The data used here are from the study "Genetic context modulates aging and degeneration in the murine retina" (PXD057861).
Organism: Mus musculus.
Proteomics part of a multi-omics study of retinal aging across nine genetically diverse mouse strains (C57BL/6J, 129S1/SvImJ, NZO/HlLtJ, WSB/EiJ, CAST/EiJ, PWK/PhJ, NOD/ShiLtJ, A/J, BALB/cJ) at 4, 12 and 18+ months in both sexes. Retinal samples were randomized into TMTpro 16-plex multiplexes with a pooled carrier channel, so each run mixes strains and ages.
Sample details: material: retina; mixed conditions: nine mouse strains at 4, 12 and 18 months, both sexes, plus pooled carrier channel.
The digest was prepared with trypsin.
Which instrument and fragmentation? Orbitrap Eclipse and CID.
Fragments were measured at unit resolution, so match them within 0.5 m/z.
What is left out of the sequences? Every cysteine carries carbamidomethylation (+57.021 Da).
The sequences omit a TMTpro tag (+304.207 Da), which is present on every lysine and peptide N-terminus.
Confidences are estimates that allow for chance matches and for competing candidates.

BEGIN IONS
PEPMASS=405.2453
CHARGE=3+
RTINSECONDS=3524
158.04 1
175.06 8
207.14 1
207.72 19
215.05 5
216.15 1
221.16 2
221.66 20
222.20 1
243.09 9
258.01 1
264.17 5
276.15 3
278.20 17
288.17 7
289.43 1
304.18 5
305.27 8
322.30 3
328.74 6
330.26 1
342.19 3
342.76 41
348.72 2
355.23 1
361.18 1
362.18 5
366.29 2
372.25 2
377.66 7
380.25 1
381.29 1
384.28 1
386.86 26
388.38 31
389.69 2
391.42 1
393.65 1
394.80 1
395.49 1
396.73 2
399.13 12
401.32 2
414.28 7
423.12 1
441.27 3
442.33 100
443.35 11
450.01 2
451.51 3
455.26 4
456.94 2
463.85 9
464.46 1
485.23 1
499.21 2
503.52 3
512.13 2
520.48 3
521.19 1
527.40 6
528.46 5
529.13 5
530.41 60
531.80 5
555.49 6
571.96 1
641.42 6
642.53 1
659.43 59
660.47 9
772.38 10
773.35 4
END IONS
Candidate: HIEELLR
Conf.: confident, 99%
Lower-ranked matches: none found
PTMs: only the fixed ones
Matched intensity: 66%
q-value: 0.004
Protein's organism: Mus musculus
Measured neutral mass: 1212.714 Da
Assigned peaks:
175.06 → y1
288.17 → y2
401.32 → y3
530.41 → y4
659.43 → y5
772.38 → y6
386.86 → y6^2+
442.33 → b1
221.66 → b1^2+
555.49 → b2
278.20 → b2^2+
342.76 → b3^2+
463.85 → b5^2+
520.48 → b6^2+
414.28 → a1
527.40 → a2
443.35 → b1 iso1
660.47 → y5 iso1
773.35 → y6 iso1